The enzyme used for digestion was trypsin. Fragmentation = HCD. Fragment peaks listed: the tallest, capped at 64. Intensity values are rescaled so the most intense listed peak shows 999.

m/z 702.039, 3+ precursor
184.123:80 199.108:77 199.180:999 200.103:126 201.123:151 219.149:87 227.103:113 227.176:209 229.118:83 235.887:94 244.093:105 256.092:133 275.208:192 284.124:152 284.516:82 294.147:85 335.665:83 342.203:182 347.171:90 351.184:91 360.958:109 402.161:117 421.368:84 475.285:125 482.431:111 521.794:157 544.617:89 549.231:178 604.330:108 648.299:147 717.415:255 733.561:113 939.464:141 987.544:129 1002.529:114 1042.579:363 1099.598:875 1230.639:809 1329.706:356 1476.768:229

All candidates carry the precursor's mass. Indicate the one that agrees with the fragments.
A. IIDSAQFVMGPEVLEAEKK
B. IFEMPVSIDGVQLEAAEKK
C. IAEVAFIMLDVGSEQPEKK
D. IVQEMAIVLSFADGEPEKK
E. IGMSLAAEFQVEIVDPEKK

(A)
b and y ions matched in the spectrum: 13 for A, 2 for B, 1 for C, 1 for D and 1 for E.

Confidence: 0.99
Annotation: a2 = 199.180, y10 = 1099.598, y11 = 1230.639, y9 = 1042.579, y12 = 1329.706, y6 = 717.415, y13 = 1476.768, b2 = 227.176, y2 = 275.208, b3 = 342.203, y9++ = 521.794, internal-GPE = 284.124, internal-ID-CO = 201.123, y17++ = 939.464, internal-AQ = 200.103, y4 = 475.285, internal-DSAQ = 402.161, internal-PE = 227.103, y5 = 604.330, internal-AQF = 347.171, internal-ID = 229.118, internal-PE-CO = 199.108